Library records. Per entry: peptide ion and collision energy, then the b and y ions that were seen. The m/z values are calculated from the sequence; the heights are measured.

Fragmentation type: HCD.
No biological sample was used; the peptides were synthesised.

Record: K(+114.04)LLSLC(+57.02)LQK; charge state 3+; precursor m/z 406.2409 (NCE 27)
147.11 17 y1
274.65 5 y4(2+)
275.17 14 y2
331.19 5 y5(2+)
356.23 54 b2
374.70 4 y6(2+)
388.26 28 y3
469.31 28 b3
548.29 83 y4
556.35 27 b4
661.37 35 y5
669.43 9 b5
748.40 100 y6
829.46 2 b6
861.49 12 y7

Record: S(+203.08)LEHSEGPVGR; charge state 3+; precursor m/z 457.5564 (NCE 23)
175.12 2 y1
214.63 5 y4(2+)
232.14 14 y2
243.15 2 y5(2+)
331.21 2 y3
419.71 100 y8(2+)
428.26 15 y4
484.23 82 y9(2+)
485.28 33 y5
540.78 14 y10(2+)
614.33 26 y6
701.36 69 y7
838.42 27 y8
967.46 19 y9

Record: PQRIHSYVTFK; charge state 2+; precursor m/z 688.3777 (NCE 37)
147.11 82 y1
226.12 12 b2
294.18 67 y2
316.68 27 b5(2+)
360.20 83 b6(2+)
382.22 30 b3
395.23 47 y3
441.73 100 b7(2+)
491.27 34 b8(2+)
494.30 12 y4
495.30 14 b4
541.79 12 b9(2+)
615.32 11 b10(2+)
632.36 36 b5
657.36 7 y5
719.39 24 b6
744.39 6 y6
881.45 8 y7
882.46 45 b7
981.53 29 b8
994.54 2 y8
1082.57 14 b9
1150.64 4 y9
1229.64 5 b10
1278.70 2 y10

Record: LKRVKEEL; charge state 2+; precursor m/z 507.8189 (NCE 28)
132.10 8 y1
242.19 3 b2
261.14 4 y2
313.23 4 b5(2+)
377.75 8 b6(2+)
390.19 3 y3
398.29 6 b3
442.27 100 b7(2+)
451.28 74 y7(2+)
497.36 4 b4
518.28 4 y4
617.35 4 y5
625.45 23 b5
754.49 24 b6
773.45 14 y6
883.54 9 b7
901.55 9 y7

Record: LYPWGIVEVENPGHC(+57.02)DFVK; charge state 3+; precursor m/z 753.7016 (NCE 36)
147.11 33 y1
246.18 11 y2
277.15 17 b2
393.25 15 y3
403.19 4 y6(2+)
480.22 20 y8(2+)
508.28 4 y4
651.30 10 y11(2+)
668.31 29 y5
765.36 6 y13(2+)
805.37 27 y6
862.39 17 y7
943.45 4 y16(2+)
959.44 100 y8
1073.48 22 y9
1202.53 21 y10
1301.59 17 y11
1430.64 16 y12
1529.71 6 y13

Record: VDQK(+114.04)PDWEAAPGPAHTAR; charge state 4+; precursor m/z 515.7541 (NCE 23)
215.10 10 b2
269.48 7 y8(3+)
326.68 3 y6(2+)
343.16 5 b3
355.19 5 y7(2+)
403.72 100 y8(2+)
421.88 9 y12(3+)
439.24 21 y9(2+)
474.75 35 y10(2+)
492.23 9 b7(2+)
492.57 24 y14(3+)
539.28 18 y11(2+)
556.75 14 b8(2+)
573.29 13 y15(3+)
585.30 16 b4
592.27 8 b9(2+)
615.97 15 y16(3+)
627.79 8 b10(2+)
632.32 12 y12(2+)
652.35 4 y6
654.31 19 y17(3+)
709.37 6 y7
738.35 7 y14(2+)
797.38 8 b6
806.43 14 y8
983.46 3 b7

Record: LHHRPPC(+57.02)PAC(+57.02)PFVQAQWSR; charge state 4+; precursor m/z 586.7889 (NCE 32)
175.12 11 y1
251.15 32 b2
262.15 7 y2
388.21 4 b3
409.53 5 b10(3+)
448.23 17 y3
449.73 8 b7(2+)
498.25 3 b8(2+)
533.77 37 b9(2+)
544.31 10 b4
576.29 24 y4
613.79 100 b10(2+)
647.33 49 y5
662.31 6 b11(2+)
723.85 3 y12(2+)
735.85 34 b12(2+)
744.35 4 y18(3+)
775.38 69 y6
785.38 10 b13(2+)
849.41 4 b14(2+)
874.45 32 y7
898.45 4 b7
1066.54 5 b9

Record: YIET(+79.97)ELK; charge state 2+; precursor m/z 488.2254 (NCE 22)
147.11 13 y1
260.20 6 y2
277.15 42 b2
389.24 2 y3
406.20 3 b3
406.69 4 y6(2+)
570.25 4 y4
699.30 100 y5
716.25 2 b5
812.38 25 y6

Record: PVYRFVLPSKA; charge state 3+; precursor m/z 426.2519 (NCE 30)
197.13 33 b2
201.62 14 y4(2+)
218.15 56 y2
258.65 20 b4(2+)
305.18 23 y3
332.18 47 b5(2+)
381.72 69 b6(2+)
402.23 100 y4
438.26 50 b7(2+)
486.79 15 b8(2+)
515.32 16 y5
530.30 7 b9(2+)
540.81 61 y9(2+)
590.35 52 y10(2+)
663.36 30 b5
762.43 80 b6
875.51 88 b7

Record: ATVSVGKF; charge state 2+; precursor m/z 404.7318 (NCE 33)
166.09 11 y1
173.09 58 b2
294.18 41 y2
351.20 83 y3
369.21 5 y7(2+)
450.27 34 y4
537.30 100 y5
636.37 36 y6
737.42 6 y7

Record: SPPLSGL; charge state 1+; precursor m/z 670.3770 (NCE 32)
132.10 7 y1
185.09 97 b2
276.16 9 y3
282.14 95 b3
395.23 71 b4
482.26 34 b5
486.29 54 y5
539.28 38 b6
583.34 100 y6

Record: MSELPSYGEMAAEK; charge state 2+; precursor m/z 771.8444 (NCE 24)
147.11 1 y1
219.08 8 b2
347.19 1 y3
348.12 41 b3
461.21 18 b4
541.74 19 y10(2+)
549.27 1 y5
598.29 6 y11(2+)
735.33 7 y7
898.40 3 y8
985.43 6 y9
1082.48 100 y10
1195.57 6 y11
1324.61 2 y12
1411.64 2 y13

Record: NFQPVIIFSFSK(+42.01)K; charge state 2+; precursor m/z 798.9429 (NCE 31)
147.11 2 y1
262.12 20 b2
317.22 3 y2
390.18 36 b3
404.25 9 y3
551.32 7 y4
638.35 21 y5
785.42 25 y6
898.50 25 y7
1011.59 16 y8
1110.66 3 y9
1207.71 100 y10